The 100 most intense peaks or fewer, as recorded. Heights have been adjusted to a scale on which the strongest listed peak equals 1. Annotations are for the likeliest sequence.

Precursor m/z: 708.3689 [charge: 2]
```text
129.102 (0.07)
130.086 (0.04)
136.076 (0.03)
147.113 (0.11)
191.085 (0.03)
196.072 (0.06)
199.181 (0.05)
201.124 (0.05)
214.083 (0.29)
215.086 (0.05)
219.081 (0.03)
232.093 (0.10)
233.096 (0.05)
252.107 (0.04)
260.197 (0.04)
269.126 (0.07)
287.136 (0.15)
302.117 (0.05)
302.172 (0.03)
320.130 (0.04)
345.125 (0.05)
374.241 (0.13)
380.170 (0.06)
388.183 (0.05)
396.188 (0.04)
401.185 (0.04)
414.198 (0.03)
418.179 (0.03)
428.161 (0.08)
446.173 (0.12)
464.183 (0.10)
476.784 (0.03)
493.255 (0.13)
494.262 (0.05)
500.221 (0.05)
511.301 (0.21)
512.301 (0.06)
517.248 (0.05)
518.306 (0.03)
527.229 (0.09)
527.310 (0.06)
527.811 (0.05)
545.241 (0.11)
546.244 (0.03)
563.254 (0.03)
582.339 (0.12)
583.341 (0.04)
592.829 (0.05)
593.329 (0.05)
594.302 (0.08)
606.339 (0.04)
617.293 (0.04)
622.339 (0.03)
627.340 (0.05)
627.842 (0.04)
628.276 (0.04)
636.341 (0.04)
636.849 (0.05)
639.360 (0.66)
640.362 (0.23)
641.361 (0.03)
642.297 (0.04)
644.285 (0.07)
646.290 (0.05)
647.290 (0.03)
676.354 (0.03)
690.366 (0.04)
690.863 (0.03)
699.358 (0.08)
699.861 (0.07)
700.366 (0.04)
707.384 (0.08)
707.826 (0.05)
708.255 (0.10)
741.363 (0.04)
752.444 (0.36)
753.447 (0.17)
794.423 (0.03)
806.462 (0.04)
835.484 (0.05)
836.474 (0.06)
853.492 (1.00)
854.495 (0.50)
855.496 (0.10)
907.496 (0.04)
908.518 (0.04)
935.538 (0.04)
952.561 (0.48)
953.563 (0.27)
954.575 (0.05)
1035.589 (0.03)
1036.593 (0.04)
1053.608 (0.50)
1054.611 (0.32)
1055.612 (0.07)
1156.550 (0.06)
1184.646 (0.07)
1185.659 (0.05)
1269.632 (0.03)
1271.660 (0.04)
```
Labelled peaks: 147.11 y1 +K, 260.20 y2 +I, 374.24 y3 +N, 511.30 y4 +H, 582.34 y5 +A, 639.36 y6 +G, 752.44 y7 +L, 853.49 y8 +T, 952.56 y9 +V, 476.78 y9^2, 1053.61 y10 +T, 527.31 y10^2, 1184.65 y11 +M, 592.83 y11^2, 636.34 y12^2 +S, 232.09 b3 +GSS, 464.18 b5 +MT, 563.25 b6 +V, 1156.55 b12, 1269.63 b13 +I, 129.10 y1-H2O, 130.09 y1-NH3, 622.34 y6-NH3, 835.48 y8-H2O, 836.47 y8-NH3, 935.54 y9-NH3, 1035.59 y10-H2O, 518.31 y10-H2O^2, 627.34 y12-H2O^2, 214.08 b3-H2O, 345.13 b4-H2O, 446.17 b5-H2O, 545.24 b6-H2O, 646.29 b7-H2O, 191.09 int(SM-CO), 201.12 int(TV), 215.09 int(MT-H2O), 219.08 int(SM), 233.10 int(MT), 252.11 int(HN), 302.12 int(SMT-H2O), 302.17 int(TVT), 320.13 int(SMT), 380.17 int(GAHN), 512.30 y4 M+1, 527.81 y10^2 M+1, 546.24 b6-H2O M+1, 583.34 y5 M+1, 593.33 y11^2 M+1, 627.84 y12-H2O^2 M+1, 636.85 y12^2 M+1, 640.36 y6 M+1, 641.36 y6 M+2, 647.29 b7-H2O M+1, 753.45 y7 M+1, 854.50 y8 M+1, 855.50 y8 M+2, 953.56 y9 M+1, 954.58 y9 M+2, 1054.61 y10 M+1, 1055.61 y10 M+2, 1185.66 y11 M+1
Peptide: GSSMTVTLGAHNIK
Confidence in the match: secure, 99%
Competing matches: none found
Modifications: none; Elemental formula: C59H102N18O20S; Monoisotopic mass: 1414.7238 Da; Mass error: -0.4 ppm; Explained intensity: 79%; Source protein: Granzyme C (Gzmc, P08882); Precursor neutral mass: 1414.723 Da; Residues the ladder does not order: G1-S2

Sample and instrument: Source species: Mus musculus. Sample conditions: material: placental extracellular vesicles; time: embryonic day 10.5; extract: size exclusion chromatography EVs, gel band. Enzymatic digestion was performed using trypsin. The spectra were recorded on Orbitrap Fusion.